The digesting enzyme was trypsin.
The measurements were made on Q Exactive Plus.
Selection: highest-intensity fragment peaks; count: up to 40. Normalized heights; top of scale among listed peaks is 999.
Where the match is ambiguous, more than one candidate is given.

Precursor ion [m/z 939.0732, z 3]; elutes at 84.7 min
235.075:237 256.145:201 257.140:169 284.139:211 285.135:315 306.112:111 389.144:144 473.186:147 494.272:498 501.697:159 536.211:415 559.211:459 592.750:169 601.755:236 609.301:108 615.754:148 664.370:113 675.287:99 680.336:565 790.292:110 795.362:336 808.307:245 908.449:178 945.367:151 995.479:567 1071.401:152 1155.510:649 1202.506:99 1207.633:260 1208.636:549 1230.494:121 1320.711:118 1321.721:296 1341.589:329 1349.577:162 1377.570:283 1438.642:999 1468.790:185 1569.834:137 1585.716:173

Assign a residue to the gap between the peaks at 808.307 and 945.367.
The observed gap, 137.060, agrees with the residue mass of histidine (H), 137.059.

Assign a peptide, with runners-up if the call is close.
HFDC[+57.0215]TFHGS[+27.9949]IFPWC[+57.0215]SLDADYVGR
Estimated confidence: 90%
Next best: none close

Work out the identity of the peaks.
internal PW-CO at 256.15, a2 at 257.14, internal PW at 284.14, b2 at 285.14, b7(2+) at 473.19, y4 at 494.27, b8(2+) at 501.70, b9(2+) at 559.21, y5 at 609.30, b10(2+) at 615.75, y6 at 680.34, b6-H2O at 790.29, y7 at 795.36, b6 at 808.31, y8 at 908.45, b7 at 945.37, y9 at 995.48, y10 at 1155.51, a10 at 1202.51, b10 at 1230.49, y11 at 1341.59, a11 at 1349.58, b11 at 1377.57, y12 at 1438.64, y13 at 1585.72

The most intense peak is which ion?
mz=1438.642; ion=y12; description=the last 12 residues (PWCSLDADYVGR), charge 1+

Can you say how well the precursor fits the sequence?
Theoretical m/z 939.0724; mass error +0.8 ppm.

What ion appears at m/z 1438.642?
Peak m/z 1438.642 -> y12: the last 12 residues (PWCSLDADYVGR), charge 1+.

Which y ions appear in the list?
y4, y5, y6, y7, y8, y9, y10, y11, y12 and y13.